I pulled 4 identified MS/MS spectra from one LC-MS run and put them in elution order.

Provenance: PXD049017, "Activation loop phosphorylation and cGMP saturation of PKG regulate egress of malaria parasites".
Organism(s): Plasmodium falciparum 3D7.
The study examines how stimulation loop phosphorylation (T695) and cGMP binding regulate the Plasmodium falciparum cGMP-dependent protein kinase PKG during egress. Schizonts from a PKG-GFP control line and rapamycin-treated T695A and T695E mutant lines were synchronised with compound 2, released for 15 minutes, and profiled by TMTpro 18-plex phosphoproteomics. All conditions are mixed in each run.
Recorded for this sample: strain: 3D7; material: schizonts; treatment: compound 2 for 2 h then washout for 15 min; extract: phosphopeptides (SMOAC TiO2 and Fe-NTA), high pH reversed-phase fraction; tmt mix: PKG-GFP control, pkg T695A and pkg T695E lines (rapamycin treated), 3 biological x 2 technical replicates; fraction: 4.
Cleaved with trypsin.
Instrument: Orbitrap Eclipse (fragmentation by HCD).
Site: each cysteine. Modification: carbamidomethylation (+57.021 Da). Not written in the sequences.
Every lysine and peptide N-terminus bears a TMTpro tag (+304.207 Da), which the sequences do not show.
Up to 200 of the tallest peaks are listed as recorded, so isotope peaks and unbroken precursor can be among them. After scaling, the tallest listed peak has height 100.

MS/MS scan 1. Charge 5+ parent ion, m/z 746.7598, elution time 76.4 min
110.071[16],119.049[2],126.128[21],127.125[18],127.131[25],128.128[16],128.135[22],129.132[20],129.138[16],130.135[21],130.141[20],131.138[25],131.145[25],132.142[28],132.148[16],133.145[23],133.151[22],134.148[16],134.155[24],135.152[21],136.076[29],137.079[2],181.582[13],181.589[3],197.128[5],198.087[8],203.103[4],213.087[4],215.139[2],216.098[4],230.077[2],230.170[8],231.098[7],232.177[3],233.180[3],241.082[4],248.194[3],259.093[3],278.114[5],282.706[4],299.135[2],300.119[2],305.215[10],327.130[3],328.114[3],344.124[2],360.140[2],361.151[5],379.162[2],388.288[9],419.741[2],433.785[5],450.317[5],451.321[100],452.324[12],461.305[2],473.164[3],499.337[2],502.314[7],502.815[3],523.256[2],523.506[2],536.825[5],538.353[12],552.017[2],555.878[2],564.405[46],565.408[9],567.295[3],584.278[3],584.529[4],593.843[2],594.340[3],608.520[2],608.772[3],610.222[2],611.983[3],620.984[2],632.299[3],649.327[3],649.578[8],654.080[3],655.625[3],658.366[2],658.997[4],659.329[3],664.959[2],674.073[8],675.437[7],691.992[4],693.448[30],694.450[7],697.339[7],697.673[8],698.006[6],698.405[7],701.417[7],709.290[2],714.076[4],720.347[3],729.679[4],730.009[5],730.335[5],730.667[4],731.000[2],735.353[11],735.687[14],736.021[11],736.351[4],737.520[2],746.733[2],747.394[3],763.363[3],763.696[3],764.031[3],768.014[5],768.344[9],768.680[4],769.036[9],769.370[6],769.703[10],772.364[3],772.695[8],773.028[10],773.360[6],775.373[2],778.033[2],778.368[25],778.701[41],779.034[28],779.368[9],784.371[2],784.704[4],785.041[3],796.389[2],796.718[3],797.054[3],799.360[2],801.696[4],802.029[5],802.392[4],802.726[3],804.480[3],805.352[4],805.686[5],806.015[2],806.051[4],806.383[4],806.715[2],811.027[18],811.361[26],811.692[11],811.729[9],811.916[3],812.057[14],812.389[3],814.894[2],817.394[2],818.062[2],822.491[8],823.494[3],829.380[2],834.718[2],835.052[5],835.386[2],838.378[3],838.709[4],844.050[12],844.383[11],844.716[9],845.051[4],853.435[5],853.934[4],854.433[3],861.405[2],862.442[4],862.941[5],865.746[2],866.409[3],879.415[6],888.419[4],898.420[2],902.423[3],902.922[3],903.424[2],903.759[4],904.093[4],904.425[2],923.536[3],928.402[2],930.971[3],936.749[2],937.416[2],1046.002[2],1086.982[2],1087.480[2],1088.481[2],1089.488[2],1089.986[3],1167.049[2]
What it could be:
  KEHS(ph)NECFTHNDNEVYNTEELK (prob. 0.98)
Residues the ladder does not order: S4-N13, Y16-N17
Marked peaks:
451.321  y1
564.405  y2
282.706  y2 2+
693.448  y3
822.491  y4
923.536  y5
737.520  b1
433.785  b2 2+
502.314  b3 2+
768.014  b13 3+
811.027  b14 3+
844.050  b15 3+
675.437  y3-H2O
804.480  y4-H2O
536.825  b4-H3PO4 2+
593.843  b5-H3PO4 2+
658.366  b6-H3PO4 2+
778.368  b7-H2O 2+
811.916  b8-H3PO4 2+
862.442  b9-H3PO4 2+
902.423  b9-H2O 2+
930.971  b10-H3PO4 2+
1167.049  b14-H3PO4 2+
198.087  int(NT-H2O)
203.103  int(TE-CO)
213.087  int(TE-H2O)
216.098  int(NT)
230.077  int(ND)
231.098  int(TE)
241.082  int(EE-H2O)
259.093  int(EE)
278.114  int(YN)
344.124  int(NDN)
360.140  int(TEE)
361.151  int(YNT-H2O)
379.162  int(YNT)
473.164  int(NDNE)
110.071  imm. H
136.076  imm. Y
305.215  intact tag
126.128  reporter ion
127.125  reporter ion
127.131  reporter ion
128.128  reporter ion
128.135  reporter ion
129.132  reporter ion
129.138  reporter ion
130.135  reporter ion
130.141  reporter ion
131.138  reporter ion
131.145  reporter ion
132.142  reporter ion
132.148  reporter ion
133.145  reporter ion
133.151  reporter ion
134.148  reporter ion
134.155  reporter ion
135.152  reporter ion
137.079  imm. Y isotope
452.324  y1 isotope
502.815  b3 2+ isotope
565.408  y2 isotope
694.450  y3 isotope
768.344  b13 3+ isotope
768.680  b13 3+ 2nd isotope
811.361  b14 3+ isotope
811.692  b14 3+ 2nd isotope
823.494  y4 isotope
844.383  b15 3+ isotope
844.716  b15 3+ 2nd isotope
845.051  b15 3+ 3rd isotope
862.941  b9-H3PO4 2+ isotope
902.922  b9-H2O 2+ isotope
903.424  b9-H2O 2+ 2nd isotope

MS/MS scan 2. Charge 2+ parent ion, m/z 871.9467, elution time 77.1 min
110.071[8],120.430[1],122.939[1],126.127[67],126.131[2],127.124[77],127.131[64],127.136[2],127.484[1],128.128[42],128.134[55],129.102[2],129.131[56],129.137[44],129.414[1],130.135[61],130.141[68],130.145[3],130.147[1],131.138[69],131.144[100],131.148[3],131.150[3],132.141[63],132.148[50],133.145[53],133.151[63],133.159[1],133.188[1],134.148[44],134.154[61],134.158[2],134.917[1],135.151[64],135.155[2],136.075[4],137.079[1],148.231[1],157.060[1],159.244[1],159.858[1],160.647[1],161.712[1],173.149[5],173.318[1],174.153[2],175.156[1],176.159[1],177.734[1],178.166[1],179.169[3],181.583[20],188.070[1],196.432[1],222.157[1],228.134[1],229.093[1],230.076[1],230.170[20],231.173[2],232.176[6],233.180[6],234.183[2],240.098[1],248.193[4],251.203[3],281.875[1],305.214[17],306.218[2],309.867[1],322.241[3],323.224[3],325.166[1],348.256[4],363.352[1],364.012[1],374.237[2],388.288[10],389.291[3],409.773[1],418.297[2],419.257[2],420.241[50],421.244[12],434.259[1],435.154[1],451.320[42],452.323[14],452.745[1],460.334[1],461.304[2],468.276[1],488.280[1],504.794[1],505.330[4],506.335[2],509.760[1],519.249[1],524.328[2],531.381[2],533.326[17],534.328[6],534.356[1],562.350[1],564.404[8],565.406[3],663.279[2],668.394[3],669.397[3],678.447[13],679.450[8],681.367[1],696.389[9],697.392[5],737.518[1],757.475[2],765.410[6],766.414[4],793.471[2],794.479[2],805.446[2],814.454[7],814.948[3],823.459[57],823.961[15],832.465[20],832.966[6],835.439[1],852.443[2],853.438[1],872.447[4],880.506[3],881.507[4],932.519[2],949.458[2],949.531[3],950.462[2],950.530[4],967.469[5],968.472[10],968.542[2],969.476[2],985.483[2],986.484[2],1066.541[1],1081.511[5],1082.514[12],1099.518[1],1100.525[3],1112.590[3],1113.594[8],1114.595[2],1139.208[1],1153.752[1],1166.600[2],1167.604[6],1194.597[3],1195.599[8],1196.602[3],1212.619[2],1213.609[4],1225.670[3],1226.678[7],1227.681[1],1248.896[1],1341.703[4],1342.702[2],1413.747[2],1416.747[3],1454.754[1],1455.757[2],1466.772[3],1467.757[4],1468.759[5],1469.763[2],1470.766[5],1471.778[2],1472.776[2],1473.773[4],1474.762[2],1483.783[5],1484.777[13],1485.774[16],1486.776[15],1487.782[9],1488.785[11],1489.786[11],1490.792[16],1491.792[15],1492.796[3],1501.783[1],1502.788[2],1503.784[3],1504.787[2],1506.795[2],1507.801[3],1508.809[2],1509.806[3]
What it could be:
  DIYS(ph)SDNIK (prob. 0.98)
Residues the ladder does not order: none
Marked peaks:
451.320  y1
564.404  y2
678.447  y3
793.471  y4
880.506  y5
420.241  b1
533.326  b2
696.389  b3
949.531  y6-H3PO4
1112.590  y7-H3PO4
1225.670  y8-H3PO4
765.410  b4-H3PO4
852.443  b5-H3PO4
967.469  b6-H3PO4
1081.511  b7-H3PO4
1194.597  b8-H3PO4
505.330  a2
668.394  a3
136.075  imm. Y
305.214  intact tag
126.127  reporter ion
126.131  reporter ion
127.124  reporter ion
127.131  reporter ion
127.136  reporter ion
128.128  reporter ion
128.134  reporter ion
129.131  reporter ion
129.137  reporter ion
130.135  reporter ion
130.141  reporter ion
130.145  reporter ion
130.147  reporter ion
131.138  reporter ion
131.144  reporter ion
131.148  reporter ion
131.150  reporter ion
132.141  reporter ion
132.148  reporter ion
133.145  reporter ion
133.151  reporter ion
134.148  reporter ion
134.154  reporter ion
134.158  reporter ion
135.151  reporter ion
135.155  reporter ion
306.218  intact tag isotope
421.244  b1 isotope
452.323  y1 isotope
506.335  a2 isotope
534.328  b2 isotope
565.406  y2 isotope
669.397  a3 isotope
679.450  y3 isotope
697.392  b3 isotope
766.414  b4-H3PO4 isotope

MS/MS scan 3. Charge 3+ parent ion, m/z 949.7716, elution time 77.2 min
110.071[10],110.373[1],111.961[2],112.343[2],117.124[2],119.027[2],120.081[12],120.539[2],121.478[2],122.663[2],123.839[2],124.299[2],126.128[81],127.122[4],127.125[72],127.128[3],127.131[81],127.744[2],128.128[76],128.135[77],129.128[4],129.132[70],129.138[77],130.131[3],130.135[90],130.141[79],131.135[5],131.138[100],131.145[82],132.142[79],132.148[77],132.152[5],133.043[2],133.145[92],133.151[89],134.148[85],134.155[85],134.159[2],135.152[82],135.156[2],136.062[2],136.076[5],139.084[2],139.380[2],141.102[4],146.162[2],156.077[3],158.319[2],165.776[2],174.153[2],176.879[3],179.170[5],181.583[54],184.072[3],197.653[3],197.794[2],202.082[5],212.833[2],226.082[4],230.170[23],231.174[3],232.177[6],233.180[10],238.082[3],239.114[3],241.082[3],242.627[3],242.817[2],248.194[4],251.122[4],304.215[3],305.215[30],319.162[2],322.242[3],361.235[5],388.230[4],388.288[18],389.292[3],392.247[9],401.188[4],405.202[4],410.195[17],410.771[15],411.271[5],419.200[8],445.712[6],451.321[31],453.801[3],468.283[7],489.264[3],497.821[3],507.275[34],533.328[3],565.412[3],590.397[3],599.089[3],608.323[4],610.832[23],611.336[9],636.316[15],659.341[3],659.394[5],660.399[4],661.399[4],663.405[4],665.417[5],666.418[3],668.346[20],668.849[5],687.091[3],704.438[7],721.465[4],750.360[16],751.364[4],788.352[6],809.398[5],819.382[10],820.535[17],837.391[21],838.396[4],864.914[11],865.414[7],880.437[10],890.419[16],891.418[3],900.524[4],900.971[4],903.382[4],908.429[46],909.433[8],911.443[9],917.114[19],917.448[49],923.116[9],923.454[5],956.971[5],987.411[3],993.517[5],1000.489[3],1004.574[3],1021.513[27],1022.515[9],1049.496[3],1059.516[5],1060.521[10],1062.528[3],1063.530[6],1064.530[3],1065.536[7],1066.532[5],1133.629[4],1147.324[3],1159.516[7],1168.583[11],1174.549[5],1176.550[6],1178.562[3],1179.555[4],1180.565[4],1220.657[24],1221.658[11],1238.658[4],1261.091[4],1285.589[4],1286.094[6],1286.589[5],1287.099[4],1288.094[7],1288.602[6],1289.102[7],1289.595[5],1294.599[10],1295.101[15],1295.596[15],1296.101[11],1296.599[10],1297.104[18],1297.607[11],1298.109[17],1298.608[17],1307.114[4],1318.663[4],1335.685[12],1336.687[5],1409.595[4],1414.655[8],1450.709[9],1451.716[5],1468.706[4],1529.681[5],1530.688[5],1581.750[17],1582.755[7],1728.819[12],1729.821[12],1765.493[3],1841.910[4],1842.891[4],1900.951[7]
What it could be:
  SDENSAIFMDDSES(ph)DVNRK (prob. 0.90)
  SDENSAIFMDDS(ph)ESDVNRK (prob. 0.10)
Residues the ladder does not order: M9-D10, S12-S14
Marked peaks for the first candidate:
451.321  y1
304.215  y2 2+
721.465  y3
361.235  y3 2+
820.535  y4
410.771  y4 2+
468.283  y5 2+
392.247  b1
507.275  b2
636.316  b3
750.360  b4
837.391  b5
908.429  b6
1021.513  b7
1168.583  b8
1414.655  b10
1529.681  b11
590.397  y2-NH3
704.438  y3-NH3
1004.574  y6-H3PO4
1133.629  y7-H3PO4
1220.657  y8-H3PO4
610.832  y8-H3PO4 2+
1335.685  y9-H3PO4
668.346  y9-H3PO4 2+
1450.709  y10-H3PO4
1530.688  y10-H2O
1581.750  y11-H3PO4
1728.819  y12-H3PO4
864.914  y12-H3PO4 2+
1841.910  y13-H3PO4
956.971  y14-H3PO4 2+
1000.489  y15-H3PO4 2+
1179.555  y18-H3PO4 2+
489.264  b2-H2O
819.382  b5-H2O
890.419  b6-H2O
608.323  a3
809.398  a5
880.437  a6
993.517  a7
917.114  precursor-H3PO4 3+
184.072  int(NS-H2O)
202.082  int(NS)
120.081  imm. F
305.215  intact tag
126.128  reporter ion
127.122  reporter ion
127.125  reporter ion
127.128  reporter ion
127.131  reporter ion
128.128  reporter ion
128.135  reporter ion
129.128  reporter ion
129.132  reporter ion
129.138  reporter ion
130.131  reporter ion
130.135  reporter ion
130.141  reporter ion
131.135  reporter ion
131.138  reporter ion
131.145  reporter ion
132.142  reporter ion
132.148  reporter ion
132.152  reporter ion
133.145  reporter ion
133.151  reporter ion
134.148  reporter ion
134.155  reporter ion
134.159  reporter ion
135.152  reporter ion
135.156  reporter ion
411.271  y4 2+ isotope
611.336  y8-H3PO4 2+ isotope
668.849  y9-H3PO4 2+ isotope
751.364  b4 isotope
838.396  b5 isotope
865.414  y12-H3PO4 2+ isotope
891.418  b6-H2O isotope
909.433  b6 isotope
917.448  precursor-H3PO4 3+ isotope
1022.515  b7 isotope
1221.658  y8-H3PO4 isotope
1336.687  y9-H3PO4 isotope
1451.716  y10-H3PO4 isotope
1582.755  y11-H3PO4 isotope
1729.821  y12-H3PO4 isotope

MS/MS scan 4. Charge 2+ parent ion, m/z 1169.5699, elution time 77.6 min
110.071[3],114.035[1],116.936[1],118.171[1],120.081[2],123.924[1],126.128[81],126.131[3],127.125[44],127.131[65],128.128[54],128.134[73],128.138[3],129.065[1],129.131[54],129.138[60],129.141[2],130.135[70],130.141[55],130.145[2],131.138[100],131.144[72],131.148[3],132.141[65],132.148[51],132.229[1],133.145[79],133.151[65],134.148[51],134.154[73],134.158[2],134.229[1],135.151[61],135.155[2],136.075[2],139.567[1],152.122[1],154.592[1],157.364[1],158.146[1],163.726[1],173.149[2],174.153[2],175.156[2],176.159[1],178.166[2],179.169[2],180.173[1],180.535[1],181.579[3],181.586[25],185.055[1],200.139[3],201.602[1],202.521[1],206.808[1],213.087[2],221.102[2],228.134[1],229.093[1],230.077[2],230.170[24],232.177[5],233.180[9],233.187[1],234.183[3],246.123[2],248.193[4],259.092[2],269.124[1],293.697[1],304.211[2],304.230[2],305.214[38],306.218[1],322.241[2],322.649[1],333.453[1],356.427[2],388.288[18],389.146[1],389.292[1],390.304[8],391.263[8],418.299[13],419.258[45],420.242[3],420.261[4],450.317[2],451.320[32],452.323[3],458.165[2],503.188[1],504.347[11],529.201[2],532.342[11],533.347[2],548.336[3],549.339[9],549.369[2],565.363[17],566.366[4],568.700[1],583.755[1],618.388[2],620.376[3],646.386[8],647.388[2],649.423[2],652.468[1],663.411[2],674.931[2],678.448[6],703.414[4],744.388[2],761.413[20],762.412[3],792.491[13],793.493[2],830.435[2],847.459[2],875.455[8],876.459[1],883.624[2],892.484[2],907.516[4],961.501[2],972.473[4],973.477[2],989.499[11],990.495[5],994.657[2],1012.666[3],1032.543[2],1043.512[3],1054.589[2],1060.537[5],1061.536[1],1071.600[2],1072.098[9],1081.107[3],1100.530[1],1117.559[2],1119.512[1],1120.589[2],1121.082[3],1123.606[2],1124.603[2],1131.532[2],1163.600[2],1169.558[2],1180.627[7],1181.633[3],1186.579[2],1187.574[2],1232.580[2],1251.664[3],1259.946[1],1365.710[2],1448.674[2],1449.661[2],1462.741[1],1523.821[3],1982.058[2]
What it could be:
  NINDNNAGS(ph)FDNLNK (prob. 0.99)
Residues the ladder does not order: none
Marked peaks:
451.320  y1
565.363  y2
678.448  y3
792.491  y4
907.516  y5
1054.589  y6
419.258  b1
532.342  b2
646.386  b3
761.413  b4
875.455  b5
989.499  b6
1060.537  b7
1117.559  b8
548.336  y2-NH3
1123.606  y7-H3PO4
1180.627  y8-H3PO4
1251.664  y9-H3PO4
1365.710  y10-H3PO4
744.388  b4-NH3
972.473  b6-NH3
1043.512  b7-NH3
1100.530  b8-NH3
1186.579  b9-H3PO4
1448.674  b11-H3PO4
391.263  a1
504.347  a2
618.388  a3
847.459  a5
961.501  a6
1032.543  a7
1120.589  precursor-H3PO4 2+
129.065  int(AG)
200.139  int(IN-CO)
228.134  int(IN)
229.093  int(NN)
230.077  int(ND)
458.165  int(NDNN)
120.081  imm. F
305.214  intact tag
126.128  reporter ion
126.131  reporter ion
127.125  reporter ion
127.131  reporter ion
128.128  reporter ion
128.134  reporter ion
128.138  reporter ion
129.131  reporter ion
129.138  reporter ion
129.141  reporter ion
130.135  reporter ion
130.141  reporter ion
130.145  reporter ion
131.138  reporter ion
131.144  reporter ion
131.148  reporter ion
132.141  reporter ion
132.148  reporter ion
133.145  reporter ion
133.151  reporter ion
134.148  reporter ion
134.154  reporter ion
134.158  reporter ion
135.151  reporter ion
135.155  reporter ion
306.218  intact tag isotope
420.261  b1 isotope
452.323  y1 isotope
533.347  b2 isotope
566.366  y2 isotope
647.388  b3 isotope
762.412  b4 isotope
793.493  y4 isotope
876.459  b5 isotope
973.477  b6-NH3 isotope
990.495  b6 isotope
1061.536  b7 isotope
1121.082  precursor-H3PO4 2+ isotope
1124.603  y7-H3PO4 isotope
1181.633  y8-H3PO4 isotope
1187.574  b9-H3PO4 isotope